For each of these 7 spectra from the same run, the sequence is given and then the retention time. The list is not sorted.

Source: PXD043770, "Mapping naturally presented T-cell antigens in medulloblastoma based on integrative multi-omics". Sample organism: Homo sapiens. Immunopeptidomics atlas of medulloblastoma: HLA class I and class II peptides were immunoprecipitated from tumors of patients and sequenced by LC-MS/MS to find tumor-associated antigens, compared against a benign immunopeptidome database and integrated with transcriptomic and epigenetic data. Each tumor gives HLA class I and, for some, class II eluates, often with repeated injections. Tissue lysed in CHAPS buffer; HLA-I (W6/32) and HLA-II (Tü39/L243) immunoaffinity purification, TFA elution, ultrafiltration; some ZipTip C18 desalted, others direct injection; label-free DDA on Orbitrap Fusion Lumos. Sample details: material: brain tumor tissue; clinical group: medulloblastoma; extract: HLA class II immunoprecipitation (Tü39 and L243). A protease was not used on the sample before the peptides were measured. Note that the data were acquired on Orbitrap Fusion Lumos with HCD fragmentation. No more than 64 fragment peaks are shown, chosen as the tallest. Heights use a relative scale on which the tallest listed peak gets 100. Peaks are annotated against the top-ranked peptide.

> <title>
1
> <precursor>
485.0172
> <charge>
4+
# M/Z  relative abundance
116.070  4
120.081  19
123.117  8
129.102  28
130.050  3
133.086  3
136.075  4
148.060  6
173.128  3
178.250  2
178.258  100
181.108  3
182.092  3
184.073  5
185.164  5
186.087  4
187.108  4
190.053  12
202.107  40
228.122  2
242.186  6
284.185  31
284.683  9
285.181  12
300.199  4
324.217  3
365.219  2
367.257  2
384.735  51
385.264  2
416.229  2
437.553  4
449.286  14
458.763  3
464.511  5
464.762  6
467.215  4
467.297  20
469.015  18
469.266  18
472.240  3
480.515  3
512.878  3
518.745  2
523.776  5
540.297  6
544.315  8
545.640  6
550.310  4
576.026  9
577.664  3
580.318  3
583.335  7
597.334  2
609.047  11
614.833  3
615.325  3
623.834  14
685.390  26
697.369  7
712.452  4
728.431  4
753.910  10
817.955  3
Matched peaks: y(1) = 148.060 | y(8)++ = 523.776 | y(9)++ = 580.318 | y(10)++ = 623.834 | y(10)+++ = 416.229 | y(11)++ = 697.369 | y(12)++ = 753.910 | y(13)++ = 817.955 | y(13)+++ = 545.640 | y(14)+++ = 583.335 | b(1) = 190.053 | b(4) = 544.315 | b(14)+++ = 597.334 | y(1)-H2O = 130.050 | y(10)-H2O++ = 614.833 | y(10)-NH3++ = 615.325 | precursor-CH4SO++++ = 469.015 | precursor-H2O++++ = 480.515 | imm(F) = 120.081 | precursor-CH4SO++++ isotope = 469.266
Potential peptides:
  [+42.0106]-M[+15.9949]IKLFSLKQQKKEEE (confidence 99%)
tR = 44.0 min

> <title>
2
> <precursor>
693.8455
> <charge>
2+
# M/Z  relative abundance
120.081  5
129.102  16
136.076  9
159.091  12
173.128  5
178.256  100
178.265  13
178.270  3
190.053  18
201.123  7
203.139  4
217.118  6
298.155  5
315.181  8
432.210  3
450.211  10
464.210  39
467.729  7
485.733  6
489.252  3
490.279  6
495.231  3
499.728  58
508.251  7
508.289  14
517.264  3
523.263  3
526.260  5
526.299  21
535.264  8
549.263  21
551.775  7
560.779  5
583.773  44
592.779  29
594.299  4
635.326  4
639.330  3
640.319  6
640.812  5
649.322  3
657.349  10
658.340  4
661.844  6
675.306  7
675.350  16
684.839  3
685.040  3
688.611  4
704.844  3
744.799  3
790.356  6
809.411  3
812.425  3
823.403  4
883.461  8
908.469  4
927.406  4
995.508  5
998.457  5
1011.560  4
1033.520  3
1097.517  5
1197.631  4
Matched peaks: y(2) = 203.139 | y(9) = 812.425 | y(10) = 883.461 | y(11) = 1011.560 | y(12) = 1197.631 | b(1) = 190.053 | b(7) = 790.356 | b(8) = 927.406 | b(8)++ = 464.210 | b(9) = 998.457 | b(9)++ = 499.728 | b(10) = 1097.517 | b(10)++ = 549.263 | b(11)++ = 592.779 | b(12)++ = 649.322 | b(10)-CH4SO = 1033.520 | b(11)-H2O++ = 583.773 | b(12)-H2O++ = 640.319 | b(12)-NH3++ = 640.812 | precursor-CH4SO++ = 661.844 | precursor-H2O++ = 684.839 | internal-SI-CO = 173.128 | internal-SI = 201.123 | internal-WK = 315.181 | imm(W) = 159.091
Potential peptides:
  [+42.0106]-M[+15.9949]WKASAGHAVSIA (confidence 99%)
tR = 49.0 min

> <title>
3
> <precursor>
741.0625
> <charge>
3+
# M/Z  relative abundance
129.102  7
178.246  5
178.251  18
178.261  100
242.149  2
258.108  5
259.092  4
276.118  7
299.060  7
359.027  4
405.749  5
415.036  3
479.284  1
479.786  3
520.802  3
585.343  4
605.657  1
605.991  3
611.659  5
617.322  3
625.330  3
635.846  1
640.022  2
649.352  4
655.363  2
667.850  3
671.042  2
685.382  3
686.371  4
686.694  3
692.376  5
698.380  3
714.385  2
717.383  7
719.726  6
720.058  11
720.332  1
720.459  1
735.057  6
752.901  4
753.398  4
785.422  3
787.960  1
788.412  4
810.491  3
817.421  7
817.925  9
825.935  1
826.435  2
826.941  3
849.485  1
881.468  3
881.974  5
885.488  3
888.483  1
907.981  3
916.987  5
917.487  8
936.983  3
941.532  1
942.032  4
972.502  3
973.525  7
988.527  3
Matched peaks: y(2) = 276.118 | y(6) = 717.383 | y(7) = 788.412 | y(9) = 988.527 | b(5) = 585.343 | b(7) = 810.491 | b(7)++ = 405.749 | b(8)++ = 479.284 | b(10)++ = 617.322 | b(11)++ = 667.850 | b(13)++ = 752.901 | b(14)++ = 817.421 | b(15)++ = 881.468 | b(16)++ = 916.987 | b(17)++ = 973.525 | y(2)-H2O = 258.108 | y(2)-NH3 = 259.092 | b(16)-H2O++ = 907.981 | precursor-CH4SO+++ = 719.726 | precursor-H2O+++ = 735.057 | precursor-CH4SO+++ isotope = 720.058 | b(13)++ isotope = 753.398 | b(14)++ isotope = 817.925 | b(15)++ isotope = 881.974 | b(16)++ isotope = 917.487
Potential peptides:
  VSRKNPKFM[+15.9949]ETVAEKALQE (confidence 99%)
tR = 34.7 min

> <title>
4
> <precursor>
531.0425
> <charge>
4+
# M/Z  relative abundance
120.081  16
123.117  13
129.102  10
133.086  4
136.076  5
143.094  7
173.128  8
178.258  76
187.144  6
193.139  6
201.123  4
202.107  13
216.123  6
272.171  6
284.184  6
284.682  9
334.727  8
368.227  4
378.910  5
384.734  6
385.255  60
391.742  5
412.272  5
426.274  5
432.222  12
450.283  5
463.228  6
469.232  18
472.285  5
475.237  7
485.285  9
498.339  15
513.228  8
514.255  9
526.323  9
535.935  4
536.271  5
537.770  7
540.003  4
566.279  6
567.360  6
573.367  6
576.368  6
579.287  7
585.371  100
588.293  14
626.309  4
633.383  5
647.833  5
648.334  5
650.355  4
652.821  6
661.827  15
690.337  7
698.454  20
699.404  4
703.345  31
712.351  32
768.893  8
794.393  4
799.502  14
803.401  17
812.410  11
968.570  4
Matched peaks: y(3) = 385.255 | y(4) = 498.339 | y(5) = 585.371 | y(6) = 698.454 | y(7) = 799.502 | y(16)+++ = 650.355 | b(9)++ = 537.770 | b(10)++ = 588.293 | b(11)++ = 661.827 | b(12)++ = 712.351 | b(12)+++ = 475.237 | b(13)++ = 768.893 | b(14)++ = 812.410 | y(3)-NH3 = 368.227 | y(5)-H2O = 567.360 | y(5)-H2O++ = 284.184 | y(7)-NH3++ = 391.742 | b(10)-H2O++ = 579.287 | b(11)-H2O++ = 652.821 | b(12)-H2O++ = 703.345 | b(14)-H2O++ = 803.401 | internal-LS-CO = 173.128 | internal-LS = 201.123 | imm(F) = 120.081 | imm(Y) = 136.076
Potential peptides:
  ATTKDTYRHTFTLSLPRL (confidence 99%)
tR = 56.0 min

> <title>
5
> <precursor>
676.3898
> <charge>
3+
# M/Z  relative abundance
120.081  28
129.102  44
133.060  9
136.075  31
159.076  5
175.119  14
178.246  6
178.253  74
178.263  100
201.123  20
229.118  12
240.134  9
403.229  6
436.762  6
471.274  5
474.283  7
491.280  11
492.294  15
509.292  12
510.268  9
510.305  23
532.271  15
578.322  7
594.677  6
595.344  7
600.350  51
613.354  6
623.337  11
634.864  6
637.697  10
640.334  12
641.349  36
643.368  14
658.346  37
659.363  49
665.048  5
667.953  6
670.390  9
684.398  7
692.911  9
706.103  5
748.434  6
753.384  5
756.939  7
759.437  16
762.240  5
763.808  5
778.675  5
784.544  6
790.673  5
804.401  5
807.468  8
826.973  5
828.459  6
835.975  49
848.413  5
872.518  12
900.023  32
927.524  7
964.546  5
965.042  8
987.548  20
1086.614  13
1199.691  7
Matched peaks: y(1) = 175.119 | y(3) = 403.229 | y(4) = 532.271 | y(6) = 759.437 | y(7) = 872.518 | y(7)++ = 436.762 | y(8) = 987.548 | y(9) = 1086.614 | y(10) = 1199.691 | y(10)++ = 600.350 | y(12)++ = 692.911 | y(13)++ = 756.939 | y(14)++ = 807.468 | y(15)++ = 835.975 | y(16)++ = 900.023 | y(17)++ = 964.546 | y(17)+++ = 643.368 | b(2) = 229.118 | b(8) = 828.459 | b(9)++ = 471.274 | b(11)++ = 578.322 | b(12)++ = 634.864 | b(13)++ = 684.398 | y(15)-H2O++ = 826.973 | a(2) = 201.123 | precursor-H2O+++ = 670.390 | y(17)++ isotope = 965.042
Potential peptides:
  VEKGTQGKIVDLVKELDR (confidence 99%)
tR = 52.9 min

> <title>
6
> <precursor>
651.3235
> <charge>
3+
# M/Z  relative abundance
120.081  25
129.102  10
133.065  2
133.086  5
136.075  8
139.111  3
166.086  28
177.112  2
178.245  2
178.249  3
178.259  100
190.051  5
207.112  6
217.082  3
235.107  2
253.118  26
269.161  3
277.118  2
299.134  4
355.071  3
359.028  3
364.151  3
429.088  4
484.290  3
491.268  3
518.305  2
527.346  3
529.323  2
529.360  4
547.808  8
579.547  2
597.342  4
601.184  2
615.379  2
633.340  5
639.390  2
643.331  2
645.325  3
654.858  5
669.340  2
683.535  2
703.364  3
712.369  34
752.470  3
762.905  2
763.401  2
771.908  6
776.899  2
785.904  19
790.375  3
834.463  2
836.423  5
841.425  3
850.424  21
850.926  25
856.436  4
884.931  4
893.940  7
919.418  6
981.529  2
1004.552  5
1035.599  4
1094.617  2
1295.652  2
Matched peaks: y(1) = 166.086 | y(2) = 253.118 | b(7) = 834.463 | b(8) = 981.529 | b(8)++ = 491.268 | b(9) = 1094.617 | b(9)++ = 547.808 | b(10)++ = 597.342 | b(11)++ = 654.858 | b(12)++ = 712.369 | b(13)++ = 785.904 | b(14)++ = 850.424 | b(15)++ = 893.940 | y(2)-H2O = 235.107 | y(3)-H2O = 364.151 | b(12)-H2O++ = 703.364 | b(13)-H2O++ = 776.899 | b(14)-H2O++ = 841.425 | b(15)-H2O++ = 884.931 | precursor-H2O+++ = 645.325 | internal-SE = 217.082 | internal-FE = 277.118 | imm(F) = 120.081 | b(14)++ isotope = 850.926
Potential peptides:
  KPSERHVFIVDDFESF (confidence 99%)
Further peaks fit a co-eluting peptide: KNPSFSEEPWLEIKHL, charge 3, m/z 652.01; its peaks: y(2) = 269.161 | y(6) = 752.470 | b(7) = 790.375 | b(8) = 919.418 | y(8) = 1035.599
tR = 62.1 min

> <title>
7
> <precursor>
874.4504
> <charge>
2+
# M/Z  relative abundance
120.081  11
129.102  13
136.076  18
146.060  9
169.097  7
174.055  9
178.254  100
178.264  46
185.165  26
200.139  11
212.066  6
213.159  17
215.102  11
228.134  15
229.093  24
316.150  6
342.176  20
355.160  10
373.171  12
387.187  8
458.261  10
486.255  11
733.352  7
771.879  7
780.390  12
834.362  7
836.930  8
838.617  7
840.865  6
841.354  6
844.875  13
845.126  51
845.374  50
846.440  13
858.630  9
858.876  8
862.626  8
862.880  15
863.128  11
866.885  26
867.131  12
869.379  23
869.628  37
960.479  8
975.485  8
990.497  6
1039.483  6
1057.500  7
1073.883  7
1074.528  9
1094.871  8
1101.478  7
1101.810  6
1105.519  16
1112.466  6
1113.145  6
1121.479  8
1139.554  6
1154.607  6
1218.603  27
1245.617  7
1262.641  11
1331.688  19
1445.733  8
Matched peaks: y(12) = 1262.641 | b(2) = 215.102 | b(3) = 316.150 | b(4) = 373.171 | b(5) = 486.255 | b(10) = 990.497 | b(11) = 1105.519 | b(12) = 1218.603 | b(13) = 1331.688 | b(14) = 1445.733 | b(15)++ = 780.390 | b(16)++ = 836.930 | y(12)-NH3 = 1245.617 | b(4)-H2O = 355.160 | b(12)-CH4SO = 1154.607 | b(15)-NH3++ = 771.879 | a(5) = 458.261
Potential peptides:
  VDTGIGM[+15.9949]TKADLINNLG (confidence 99%)
tR = 60.1 min